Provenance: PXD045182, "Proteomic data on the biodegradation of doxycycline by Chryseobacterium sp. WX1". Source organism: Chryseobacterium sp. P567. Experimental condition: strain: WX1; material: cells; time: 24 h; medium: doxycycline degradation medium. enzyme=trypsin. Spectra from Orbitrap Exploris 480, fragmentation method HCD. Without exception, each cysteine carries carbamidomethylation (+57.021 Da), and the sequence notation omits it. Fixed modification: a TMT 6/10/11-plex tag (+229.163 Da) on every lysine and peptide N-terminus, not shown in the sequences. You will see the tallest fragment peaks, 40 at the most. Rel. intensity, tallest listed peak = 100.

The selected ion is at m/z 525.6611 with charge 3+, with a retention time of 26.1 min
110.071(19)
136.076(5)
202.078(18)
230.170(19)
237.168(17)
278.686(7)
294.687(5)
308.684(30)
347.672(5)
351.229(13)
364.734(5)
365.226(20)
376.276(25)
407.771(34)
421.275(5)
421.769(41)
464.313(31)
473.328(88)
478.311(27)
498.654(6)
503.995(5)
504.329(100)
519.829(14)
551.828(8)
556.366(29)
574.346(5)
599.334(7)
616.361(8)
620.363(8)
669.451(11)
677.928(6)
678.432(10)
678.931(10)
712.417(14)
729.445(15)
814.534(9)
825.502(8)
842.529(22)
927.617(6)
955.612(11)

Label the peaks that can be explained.
y1: 376.276
y2: 473.328
y2 2+: 237.168
y3: 620.363
b3: 616.361
b3 2+: 308.684
b4: 729.445
b4 2+: 365.226
b5: 842.529
b5 2+: 421.769
b6: 955.612
b6 2+: 478.311
b7 2+: 551.828
y3-CH4SO: 556.366
y4-CH4SO: 669.451
b3-NH3: 599.334
b4-NH3: 712.417
b5-NH3: 825.502
a5: 814.534
a6: 927.617
parent-CH4SO 3+: 504.329
cleaved tag: 230.170

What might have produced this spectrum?
  RTEIIIM(ox)PK: 0.99

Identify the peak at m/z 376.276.
m/z 376.276: y1, the last residue (K), charge 1+.